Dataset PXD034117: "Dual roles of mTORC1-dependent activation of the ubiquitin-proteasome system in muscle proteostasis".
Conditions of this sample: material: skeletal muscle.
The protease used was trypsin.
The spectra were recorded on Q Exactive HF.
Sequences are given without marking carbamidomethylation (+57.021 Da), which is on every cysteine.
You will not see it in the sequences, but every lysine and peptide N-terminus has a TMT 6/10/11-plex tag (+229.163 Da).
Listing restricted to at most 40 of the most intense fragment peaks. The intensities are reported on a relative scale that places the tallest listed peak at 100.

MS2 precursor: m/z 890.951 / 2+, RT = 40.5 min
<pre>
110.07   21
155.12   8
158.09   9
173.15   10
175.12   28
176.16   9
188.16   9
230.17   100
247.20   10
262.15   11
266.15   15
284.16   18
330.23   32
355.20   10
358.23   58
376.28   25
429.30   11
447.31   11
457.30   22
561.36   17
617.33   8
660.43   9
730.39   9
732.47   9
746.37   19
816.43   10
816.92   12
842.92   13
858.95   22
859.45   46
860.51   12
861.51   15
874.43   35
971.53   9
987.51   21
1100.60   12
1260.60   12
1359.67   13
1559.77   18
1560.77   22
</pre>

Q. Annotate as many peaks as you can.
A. cleaved tag = 230.17; b1 = 358.23; b5 = 874.43; a1 = 330.23; y1 = 175.12; b2 = 457.30; prec-64^2 = 858.95; b6 = 987.51; b4 = 746.37; y12-64 = 1359.67; b7 = 1100.60; y11-64 = 1260.60; y2 = 262.15; a2 = 429.30; y1-17 = 158.09; y9-64 = 971.53; y7-64 = 730.39; b3 = 617.33

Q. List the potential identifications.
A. QVCEQLISGQM[Oxidation]SR (0.99)

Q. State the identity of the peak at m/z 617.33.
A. At m/z 617.33 the ion is b3, which denotes the first 3 residues (QVC), charge 1+.

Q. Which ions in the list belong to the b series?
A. b1, b2, b3, b4, b5, b6 and b7.

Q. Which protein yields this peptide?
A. Collagen alpha-1(XII) chain (Col12a1, Q60847), residues 2912 to 2924.

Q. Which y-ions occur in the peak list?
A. y1 and y2.